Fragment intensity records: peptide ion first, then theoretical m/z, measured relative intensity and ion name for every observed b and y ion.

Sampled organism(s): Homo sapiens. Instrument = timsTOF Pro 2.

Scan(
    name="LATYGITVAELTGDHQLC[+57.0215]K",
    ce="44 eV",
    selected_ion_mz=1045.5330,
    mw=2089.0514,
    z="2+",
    mz=np.array([1471.72, 1271.60, 1200.57, 1071.53, 958.44, 890.50, 857.39, 819.46, 720.39, 685.35, 619.34, 506.26, 420.23, 307.14, 286.18]),
    intensity=np.array([47, 52, 36, 63, 22, 66, 42, 13, 57, 73, 29, 100, 59, 99, 83]),
    annotation=["y13", "y11", "y10", "y9", "y8", "b9", "y7", "b8", "b7", "y5", "b6", "b5", "y3", "y2", "b3"]
)

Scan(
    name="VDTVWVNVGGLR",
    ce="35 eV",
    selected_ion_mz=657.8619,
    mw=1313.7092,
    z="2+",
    mz=np.array([1215.65, 1100.62, 999.57, 900.51, 814.41, 714.43, 615.36, 601.30, 501.31, 415.22, 402.25, 316.15, 215.10]),
    intensity=np.array([51, 64, 11, 83, 29, 43, 71, 74, 56, 42, 100, 81, 88]),
    annotation=["y11", "y10", "y9", "y8", "b7", "y7", "y6", "b5", "y5", "b4", "y4", "b3", "b2"]
)

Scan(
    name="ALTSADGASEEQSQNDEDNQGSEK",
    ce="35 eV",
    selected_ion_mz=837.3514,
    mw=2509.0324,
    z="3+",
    mz=np.array([1350.54, 1263.51, 1247.54, 1163.46, 1160.51, 1135.45, 1112.94, 1033.90, 1032.45, 1021.41, 976.39, 947.88, 912.36, 906.38, 903.41, 868.85, 804.32, 777.34, 774.36, 739.80, 687.33, 675.77, 662.31, 632.26, 616.29, 568.23, 559.27, 548.27, 444.25, 420.21, 373.21, 286.18]),
    intensity=np.array([49, 62, 9, 25, 10, 73, 49, 94, 43, 44, 27, 44, 60, 53, 41, 65, 65, 10, 40, 67, 80, 100, 26, 45, 37, 45, 53, 50, 32, 66, 55, 48]),
    annotation=["y12", "y11", "b13", "y22^2+", "b12", "y10", "y21^2+", "y19^2+", "b11", "y9", "y18^2+", "y17^2+", "y16^2+", "y8", "b10", "y15^2+", "y14^2+", "y7", "b9", "y13^2+", "b8", "y12^2+", "y6", "y11^2+", "b7", "y10^2+", "b6", "y5", "b5", "y4", "b4", "b3"]
)

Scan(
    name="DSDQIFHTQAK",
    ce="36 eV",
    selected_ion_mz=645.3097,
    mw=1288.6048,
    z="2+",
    mz=np.array([1143.51, 1087.55, 844.47, 731.38, 584.32, 559.24, 447.26, 446.15, 346.21, 318.09]),
    intensity=np.array([10, 24, 50, 75, 60, 72, 51, 100, 25, 76]),
    annotation=["b10", "y9", "y7", "y6", "y5", "b5", "y4", "b4", "y3", "b3"]
)

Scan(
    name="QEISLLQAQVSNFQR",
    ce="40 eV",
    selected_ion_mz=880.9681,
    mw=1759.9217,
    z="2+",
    mz=np.array([1503.83, 1390.74, 1303.71, 1190.63, 1110.62, 1077.54, 949.48, 883.49, 878.45, 812.45, 750.39, 684.39, 651.32, 571.31, 564.29, 458.22, 371.19, 258.11]),
    intensity=np.array([74, 54, 62, 79, 33, 46, 100, 62, 75, 11, 10, 61, 49, 23, 71, 70, 75, 76]),
    annotation=["y13", "y12", "y11", "y10", "b10", "y9", "y8", "b8", "y7", "b7", "y6", "b6", "y5", "b5", "y4", "b4", "b3", "b2"]
)

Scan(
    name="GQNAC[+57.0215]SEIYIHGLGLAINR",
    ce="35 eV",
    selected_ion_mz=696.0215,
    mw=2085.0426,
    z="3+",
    mz=np.array([1468.83, 1339.78, 1226.70, 1063.64, 950.99, 950.55, 893.97, 858.45, 813.49, 778.43, 756.47, 734.92, 670.40, 643.39, 613.85, 532.32, 531.20, 475.78, 473.28, 371.17]),
    intensity=np.array([29, 35, 29, 77, 61, 100, 34, 49, 69, 79, 36, 58, 58, 44, 93, 61, 35, 94, 53, 61]),
    annotation=["y13", "y12", "y11", "y10", "y17^2+", "y9", "y16^2+", "y15^2+", "y8", "y14^2+", "y7", "y13^2+", "y12^2+", "y6", "y11^2+", "y10^2+", "b5", "y9^2+", "y4", "b4"]
)

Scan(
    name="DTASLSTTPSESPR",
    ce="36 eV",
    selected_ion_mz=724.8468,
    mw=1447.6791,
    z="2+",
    mz=np.array([1161.57, 1074.54, 961.46, 961.45, 874.43, 874.42, 777.36, 773.38, 676.31, 672.33, 575.28, 575.27, 488.24, 375.15, 359.20, 288.12]),
    intensity=np.array([25, 34, 69, 87, 73, 39, 48, 63, 10, 100, 45, 16, 55, 59, 66, 83]),
    annotation=["y11", "y10", "y9", "b10", "y8", "b9", "b8", "y7", "b7", "y6", "y5", "b6", "b5", "b4", "y3", "b3"]
)

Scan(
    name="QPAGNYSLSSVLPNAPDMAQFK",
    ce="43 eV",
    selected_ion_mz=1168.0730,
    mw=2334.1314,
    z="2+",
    mz=np.array([1231.61, 1118.53, 836.40, 624.32, 493.28]),
    intensity=np.array([61, 63, 93, 100, 88]),
    annotation=["y11", "y10", "y7", "y5", "y4"]
)

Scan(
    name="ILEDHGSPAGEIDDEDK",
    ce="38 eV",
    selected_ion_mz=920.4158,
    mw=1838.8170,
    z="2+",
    mz=np.array([920.45, 920.38, 863.36, 752.36, 665.33, 227.18]),
    intensity=np.array([100, 73, 29, 26, 24, 56]),
    annotation=["b9", "y8", "y7", "b7", "b6", "b2"]
)

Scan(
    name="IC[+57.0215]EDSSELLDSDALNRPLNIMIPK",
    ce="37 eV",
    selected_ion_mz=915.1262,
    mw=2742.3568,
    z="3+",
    mz=np.array([1235.63, 1171.11, 1162.49, 1113.59, 1070.08, 1026.56, 962.04, 934.38, 909.91, 905.50, 848.96, 791.44, 605.22, 403.16, 358.21, 274.12, 244.17]),
    intensity=np.array([64, 50, 71, 44, 63, 61, 88, 85, 100, 80, 85, 79, 68, 98, 33, 99, 85]),
    annotation=["y22^2+", "y21^2+", "b10", "y20^2+", "y19^2+", "y18^2+", "y17^2+", "b8", "b16^2+", "y16^2+", "y15^2+", "y14^2+", "b5", "b3", "y6^2+", "b2", "y2"]
)

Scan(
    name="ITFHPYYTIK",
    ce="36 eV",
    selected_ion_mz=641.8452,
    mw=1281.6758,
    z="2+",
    mz=np.array([1136.58, 1068.55, 1023.49, 922.45, 921.48, 784.42, 687.37, 524.31, 499.27, 361.24, 260.20]),
    intensity=np.array([8, 7, 20, 42, 33, 79, 30, 31, 47, 74, 100]),
    annotation=["b9", "y8", "b8", "b7", "y7", "y6", "y5", "y4", "b4", "y3", "y2"]
)

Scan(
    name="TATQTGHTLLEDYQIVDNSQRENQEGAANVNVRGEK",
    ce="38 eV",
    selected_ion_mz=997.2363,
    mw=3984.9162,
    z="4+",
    mz=np.array([1431.68, 1278.13, 1268.61, 1214.10, 1157.56, 1153.58, 1114.60, 1108.53, 1108.03, 993.49, 915.50, 911.46, 886.45, 780.37, 697.33, 634.81, 588.35, 489.28, 402.20]),
    intensity=np.array([32, 58, 26, 56, 62, 23, 50, 63, 78, 100, 39, 51, 79, 69, 46, 78, 79, 82, 55]),
    annotation=["b13", "y23^2+", "b12", "y22^2+", "y21^2+", "b11", "y11", "b20^2+", "y20^2+", "y18^2+", "y8", "b9", "b16^2+", "b14^2+", "b7", "b12^2+", "y5", "y4", "b4"]
)